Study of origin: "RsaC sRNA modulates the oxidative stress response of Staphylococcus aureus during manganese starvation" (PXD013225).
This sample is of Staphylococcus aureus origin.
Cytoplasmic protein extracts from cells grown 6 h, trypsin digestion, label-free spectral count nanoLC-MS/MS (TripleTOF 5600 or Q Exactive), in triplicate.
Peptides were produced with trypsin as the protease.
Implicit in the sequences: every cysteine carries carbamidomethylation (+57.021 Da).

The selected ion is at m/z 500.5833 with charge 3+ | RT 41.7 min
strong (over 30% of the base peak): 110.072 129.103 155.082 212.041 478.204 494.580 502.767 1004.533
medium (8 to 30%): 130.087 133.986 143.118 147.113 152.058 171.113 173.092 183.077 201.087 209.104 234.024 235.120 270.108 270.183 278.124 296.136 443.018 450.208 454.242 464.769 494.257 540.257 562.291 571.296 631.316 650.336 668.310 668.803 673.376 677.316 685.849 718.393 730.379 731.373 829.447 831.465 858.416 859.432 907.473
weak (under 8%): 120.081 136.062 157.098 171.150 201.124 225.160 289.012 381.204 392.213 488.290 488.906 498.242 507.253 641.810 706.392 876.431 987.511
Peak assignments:
  110.072 imm(H)
  120.081 imm(F)
  129.103 y1-18
  130.087 y1-17
  147.113 y1
  173.092 a2
  183.077 b2-18
  201.087 b2
  209.104 int AH
  235.120 int HP
  270.108 b3-18
  278.124 int SAH-18
  296.136 int SAH
  454.242 y7^2+
  478.204 b5-18
  494.257 y8-17^2+
  494.580 p-18^3+
  502.767 y8^2+
  540.257 b10-18^2+
  562.291 y9-18^2+
  571.296 y9^2+
  641.810 y11-17^2+
  650.336 y11^2+
  668.310 b12-18^2+
  668.803 b12-17^2+
  677.316 b12^2+
  685.849 y12^2+
  706.392 y5
  907.473 y7
  987.511 y8-17
  1004.533 y8
Suggested sequence: EASAHPSNFRQQK
Assignment confidence: high, 99%
Chemical formula: C63H98N22O21; Calculated mass: 1498.7277 Da; Mass error: +0.3 ppm; Bond coverage: 7 of 12; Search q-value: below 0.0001; Stretches of unproven order: S3-A4, S7-N8, F9-Q12